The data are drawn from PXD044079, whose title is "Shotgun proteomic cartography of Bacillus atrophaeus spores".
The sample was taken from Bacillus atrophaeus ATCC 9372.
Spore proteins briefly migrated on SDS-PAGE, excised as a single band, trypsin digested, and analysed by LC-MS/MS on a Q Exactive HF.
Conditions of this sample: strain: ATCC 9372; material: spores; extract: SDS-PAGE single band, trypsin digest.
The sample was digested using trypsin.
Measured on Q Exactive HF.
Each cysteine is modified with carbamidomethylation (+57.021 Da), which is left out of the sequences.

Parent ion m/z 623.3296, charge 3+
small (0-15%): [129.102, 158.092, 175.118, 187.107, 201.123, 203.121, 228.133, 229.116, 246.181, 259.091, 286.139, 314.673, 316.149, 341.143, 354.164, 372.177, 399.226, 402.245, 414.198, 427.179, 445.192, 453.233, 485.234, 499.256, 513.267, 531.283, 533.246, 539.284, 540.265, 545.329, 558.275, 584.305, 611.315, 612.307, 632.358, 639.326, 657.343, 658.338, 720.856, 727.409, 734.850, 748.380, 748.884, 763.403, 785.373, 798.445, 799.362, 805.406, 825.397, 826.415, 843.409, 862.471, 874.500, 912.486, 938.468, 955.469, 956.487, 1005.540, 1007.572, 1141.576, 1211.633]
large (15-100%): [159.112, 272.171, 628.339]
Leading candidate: SVEELVADLNAVPENIR, firm, 99%
Formula: C80H134N22O29; Monoisotopic mass: 1866.9687 Da; Explained intensity: 69%; Bond coverage: 13 of 16
Assignments: y1-NH3 (158.09), a2 (159.11), y1 (175.12), b2 (187.11), int(VE-CO) (201.12), int(LN) (228.13), int(VE) (229.12), int(EE) (259.09), int(VAD) (286.14), y5++ (314.67), b3 (316.15), int(PEN) (341.14), int(EEL-H2O) (354.16), int(EEL) (372.18), y3 (402.25), int(ADLN) (414.20), b4-H2O (427.18), b4 (445.19), y4 (531.28), b5-H2O (540.27), b5 (558.28), y5-NH3 (611.32), y5 (628.34), b6 (657.34), y6 (727.41), y7 (798.45), b8-H2O (825.40), b8 (843.41), y8 (912.49), b9 (956.49), b11 (1141.58), y11 (1211.63)